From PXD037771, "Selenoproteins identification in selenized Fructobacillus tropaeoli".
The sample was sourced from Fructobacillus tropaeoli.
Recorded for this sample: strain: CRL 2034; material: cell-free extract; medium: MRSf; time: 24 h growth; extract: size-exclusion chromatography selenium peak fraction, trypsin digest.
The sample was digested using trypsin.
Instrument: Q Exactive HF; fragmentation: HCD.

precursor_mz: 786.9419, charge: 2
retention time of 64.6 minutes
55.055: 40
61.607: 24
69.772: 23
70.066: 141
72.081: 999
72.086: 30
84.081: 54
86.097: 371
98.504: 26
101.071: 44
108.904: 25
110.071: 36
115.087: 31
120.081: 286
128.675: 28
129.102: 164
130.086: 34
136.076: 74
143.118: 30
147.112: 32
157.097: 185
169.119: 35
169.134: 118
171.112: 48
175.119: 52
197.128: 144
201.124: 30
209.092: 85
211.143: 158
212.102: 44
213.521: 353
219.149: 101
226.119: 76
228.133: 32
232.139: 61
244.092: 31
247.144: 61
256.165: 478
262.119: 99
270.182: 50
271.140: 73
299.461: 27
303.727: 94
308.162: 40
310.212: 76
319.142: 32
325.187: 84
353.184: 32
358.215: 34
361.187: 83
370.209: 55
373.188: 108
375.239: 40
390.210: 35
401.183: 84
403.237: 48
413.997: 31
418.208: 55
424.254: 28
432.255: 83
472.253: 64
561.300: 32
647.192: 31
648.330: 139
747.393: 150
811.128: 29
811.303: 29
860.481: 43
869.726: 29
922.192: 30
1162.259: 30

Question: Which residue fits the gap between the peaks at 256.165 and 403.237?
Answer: The observed gap, 147.072, agrees with the residue mass of phenylalanine (F), 147.068.

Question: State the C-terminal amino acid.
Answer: Arginine, symbol R.

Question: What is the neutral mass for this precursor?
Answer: Multiplying (m/z − 1.00728) by 2 gives a neutral mass of 1571.869 Da.

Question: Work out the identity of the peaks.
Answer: 175.119 y1, 232.139 y2, 432.255 y4, 561.300 y5, 648.330 y6, 747.393 y7, 860.481 y8, 157.097 b2, 256.165 b3, 403.237 b4, 129.102 a2, 375.239 a4, 169.134 int. PV-CO, 197.128 int. PV, 201.124 int. TV, 212.102 int. NP, 219.149 int. VF-CO, 247.144 int. VF, 262.119 int. FN, 310.212 int. PVI, 361.187 int. VFN, 424.254 int. NPVI, 70.066 Imm-P, 72.081 Imm-V, 86.097 Imm-L/I, 120.081 Imm-F

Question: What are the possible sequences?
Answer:
#1 GVVFNPVIVSETVGR (0.99)

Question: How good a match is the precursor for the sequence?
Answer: Theory gives m/z 786.9408; the error is then +1.3 ppm.

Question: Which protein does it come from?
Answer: Peptide deformylase (def, A0A3F3GWE4), residues 97 to 111.

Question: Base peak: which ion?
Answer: The peak at m/z 72.081 is Imm-V: the immonium ion of valine.